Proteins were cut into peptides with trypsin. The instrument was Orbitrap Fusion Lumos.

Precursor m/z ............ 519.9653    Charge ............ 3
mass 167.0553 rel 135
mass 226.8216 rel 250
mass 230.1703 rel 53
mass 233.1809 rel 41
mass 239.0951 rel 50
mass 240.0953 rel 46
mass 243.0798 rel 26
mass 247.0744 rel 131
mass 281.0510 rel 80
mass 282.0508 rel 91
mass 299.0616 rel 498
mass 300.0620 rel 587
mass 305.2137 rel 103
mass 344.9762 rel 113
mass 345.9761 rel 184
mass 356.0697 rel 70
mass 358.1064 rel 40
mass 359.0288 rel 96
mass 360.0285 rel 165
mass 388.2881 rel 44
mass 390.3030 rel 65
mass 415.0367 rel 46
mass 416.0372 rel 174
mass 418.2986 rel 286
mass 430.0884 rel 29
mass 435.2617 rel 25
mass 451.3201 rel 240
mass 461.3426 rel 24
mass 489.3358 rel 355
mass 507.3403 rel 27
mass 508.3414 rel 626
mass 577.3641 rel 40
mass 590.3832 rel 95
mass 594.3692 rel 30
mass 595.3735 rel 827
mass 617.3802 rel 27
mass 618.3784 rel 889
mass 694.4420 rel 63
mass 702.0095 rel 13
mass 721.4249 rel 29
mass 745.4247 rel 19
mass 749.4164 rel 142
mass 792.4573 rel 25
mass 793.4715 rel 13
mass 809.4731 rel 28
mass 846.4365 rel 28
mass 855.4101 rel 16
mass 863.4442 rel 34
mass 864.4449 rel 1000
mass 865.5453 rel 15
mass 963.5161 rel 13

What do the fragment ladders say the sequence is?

Converting the precursor at m/z 519.9653 (3+) to neutral mass gives 1556.874 Da.

Here is the y series, read from the C-terminus and starting from water plus a proton (19.018):
y1 451.3201: +432.3023 = K(+304.21)
y2 508.3414: +57.0213 = G
y3 595.3735: +87.0321 = S
y4 694.4420: +99.0685 = V
y5 809.4731: +115.0311 = D
Step from the final y ion to the whole peptide (MH+): 748.41 = an open gap

b series, reading in from the N-terminus, initial value a proton (1.007):
b1 418.2986: +417.2913 = L/I with the terminal +304.21
b2 489.3358: +71.0372 = A
b3 618.3784: +129.0426 = E
b4 749.4164: +131.0380 = M
b5 864.4449: +115.0285 = D
b6 963.5161: +99.0712 = V
Remainder from the last b ion to MH+ minus water: 576.35 = an open gap

[+304.2071]-LAEMDVSGK[+304.2071] is the matched peptide, and its calculated mass is 1556.873 Da. The mass differences alone cannot distinguish L from I.

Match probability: 99%
Ion assignments: [(451.3201, "y1+"), (508.3414, "y2+"), (595.3735, "y3+"), (694.4420, "y4+"), (809.4731, "y5+"), (418.2986, "b1+"), (489.3358, "b2+"), (618.3784, "b3+"), (749.4164, "b4+"), (864.4449, "b5+"), (963.5161, "b6+"), (577.3641, "y3-H2O+"), (846.4365, "b5-H2O+"), (390.3030, "a1+"), (461.3426, "a2+"), (590.3832, "a3+"), (721.4249, "a4+"), (247.0744, "int. MD"), (305.2137, "whole tag")]